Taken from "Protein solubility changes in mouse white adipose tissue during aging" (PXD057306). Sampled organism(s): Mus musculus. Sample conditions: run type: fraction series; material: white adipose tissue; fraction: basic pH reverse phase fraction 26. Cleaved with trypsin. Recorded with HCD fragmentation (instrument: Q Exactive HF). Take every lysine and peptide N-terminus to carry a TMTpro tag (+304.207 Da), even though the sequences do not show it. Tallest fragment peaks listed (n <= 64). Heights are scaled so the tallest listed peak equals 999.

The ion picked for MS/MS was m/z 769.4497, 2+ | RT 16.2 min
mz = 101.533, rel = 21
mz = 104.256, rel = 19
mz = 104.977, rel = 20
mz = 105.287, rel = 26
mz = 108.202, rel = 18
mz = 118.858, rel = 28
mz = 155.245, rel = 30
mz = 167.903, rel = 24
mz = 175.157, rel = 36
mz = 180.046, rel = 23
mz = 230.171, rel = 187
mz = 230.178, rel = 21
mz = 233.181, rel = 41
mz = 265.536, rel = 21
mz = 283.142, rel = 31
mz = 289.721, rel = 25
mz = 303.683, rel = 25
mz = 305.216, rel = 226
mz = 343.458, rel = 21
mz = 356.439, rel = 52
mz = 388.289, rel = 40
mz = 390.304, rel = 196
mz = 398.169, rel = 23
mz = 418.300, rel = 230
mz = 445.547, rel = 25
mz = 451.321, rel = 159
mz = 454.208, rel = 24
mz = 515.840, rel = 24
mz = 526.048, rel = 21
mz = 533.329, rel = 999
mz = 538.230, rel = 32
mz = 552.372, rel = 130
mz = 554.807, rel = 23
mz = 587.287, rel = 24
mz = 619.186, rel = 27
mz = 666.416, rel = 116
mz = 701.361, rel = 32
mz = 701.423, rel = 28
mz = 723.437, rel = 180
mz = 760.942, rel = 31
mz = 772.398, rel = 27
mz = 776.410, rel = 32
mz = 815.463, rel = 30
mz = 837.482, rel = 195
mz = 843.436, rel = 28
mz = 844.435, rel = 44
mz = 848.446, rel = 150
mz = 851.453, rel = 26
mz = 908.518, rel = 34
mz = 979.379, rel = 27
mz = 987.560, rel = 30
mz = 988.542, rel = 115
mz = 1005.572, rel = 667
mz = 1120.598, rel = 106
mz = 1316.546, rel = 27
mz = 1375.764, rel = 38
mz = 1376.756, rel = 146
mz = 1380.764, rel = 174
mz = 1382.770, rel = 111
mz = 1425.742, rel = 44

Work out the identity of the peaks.
283.142 is int(PAN), 305.216 is intact tag, 390.304 is a1, 398.169 is int(DPAN), 418.300 is b1, 451.321 is y1, 454.208 is int(PANGN), 533.329 is b2, 552.372 is y2, 666.416 is y3, 701.423 is b4, 723.437 is y4, 760.942 is prec-NH3++, 815.463 is b5, 837.482 is y5, 908.518 is y6, 987.560 is y7-H2O, 988.542 is y7-NH3, 1005.572 is y7, 1120.598 is y8

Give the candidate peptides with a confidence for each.
#1 IDPANGNTK (confidence 99%)

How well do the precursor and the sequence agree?
Error in ppm: +5.9 (calculated m/z 769.4451).

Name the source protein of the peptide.
VDJ complex (A0NA69), residues 70 to 78 (shared; other genes: 21).

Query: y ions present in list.
y1, y2, y3, y4, y5, y6, y7 and y8.

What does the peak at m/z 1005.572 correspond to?
That's y7 at m/z 1005.572, in other words the last 7 residues (PANGNTK), charge 1+.